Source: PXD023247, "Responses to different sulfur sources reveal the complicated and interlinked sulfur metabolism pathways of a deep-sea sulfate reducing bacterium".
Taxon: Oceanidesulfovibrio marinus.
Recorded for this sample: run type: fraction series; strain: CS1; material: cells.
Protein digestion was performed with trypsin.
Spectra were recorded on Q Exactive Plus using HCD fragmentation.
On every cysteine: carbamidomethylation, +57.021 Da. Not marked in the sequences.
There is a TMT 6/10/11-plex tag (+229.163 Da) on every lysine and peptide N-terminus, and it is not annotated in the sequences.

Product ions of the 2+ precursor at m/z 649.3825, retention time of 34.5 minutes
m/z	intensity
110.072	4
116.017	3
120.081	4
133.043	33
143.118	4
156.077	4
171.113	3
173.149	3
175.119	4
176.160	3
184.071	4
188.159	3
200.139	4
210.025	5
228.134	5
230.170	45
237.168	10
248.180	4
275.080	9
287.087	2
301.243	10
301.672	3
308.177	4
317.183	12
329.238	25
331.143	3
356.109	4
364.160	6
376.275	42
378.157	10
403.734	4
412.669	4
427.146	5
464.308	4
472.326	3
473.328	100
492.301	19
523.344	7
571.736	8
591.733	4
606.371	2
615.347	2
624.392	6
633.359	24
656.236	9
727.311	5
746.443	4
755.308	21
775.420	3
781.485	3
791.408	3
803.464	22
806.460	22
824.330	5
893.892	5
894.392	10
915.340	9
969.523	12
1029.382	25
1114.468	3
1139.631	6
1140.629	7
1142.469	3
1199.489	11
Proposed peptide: VYPGEFK (prob. 80%) or something else (prob. 20%)
Neutral mass: 1296.750 Da
Marked peaks:
mz,ion
120.081,imm. F
230.170,cleaved tag
301.243,a1
329.238,b1
376.275,y1
403.734,y5++
464.308,a2
492.301,b2
523.344,y2
775.420,b5
806.460,y5
969.523,y6